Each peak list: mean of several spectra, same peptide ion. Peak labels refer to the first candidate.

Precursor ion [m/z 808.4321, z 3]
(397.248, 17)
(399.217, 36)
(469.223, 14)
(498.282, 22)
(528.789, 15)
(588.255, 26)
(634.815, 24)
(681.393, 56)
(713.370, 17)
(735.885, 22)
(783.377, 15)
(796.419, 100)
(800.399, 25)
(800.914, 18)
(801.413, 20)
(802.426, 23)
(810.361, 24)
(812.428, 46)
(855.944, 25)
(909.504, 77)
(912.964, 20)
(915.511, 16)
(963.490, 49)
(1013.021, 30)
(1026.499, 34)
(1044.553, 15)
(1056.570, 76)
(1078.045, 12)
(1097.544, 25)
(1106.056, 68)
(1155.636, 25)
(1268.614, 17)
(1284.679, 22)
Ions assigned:
397.25	y3 +HLK
681.39	y6 +GNL
796.42	y7 +D
909.50	y8 +I
1056.57	y9 +F
528.79	y9++
1155.64	y10 +V
1284.68	y11 +E
812.43	y14++ +PEI
855.94	y15++ +S
912.96	y16++ +N
963.49	y17++ +T
1013.02	y18++ +V
1106.06	y20++ +GE
399.22	b4
498.28	b5 +V
713.37	b7 +TN
800.40	b8 +S
1026.50	b10 +PE
1268.61	b12 +IE
1097.54	y20-NH3++
783.38	b8-NH3
802.43	parent-H2O+++
469.22	internal-PEIE
801.41	b8 isotope
Candidate: VIGEVTNSPEIEVFIDGNLHLK, probability 99%
Formula: C109H175N27O35
Calculated monoisotopic mass: 2422.2744 Da
Matched intensity: 85%
Bonds covered: 14 of 21

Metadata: Organism of origin: Zea mays. Fragmentation used: CID.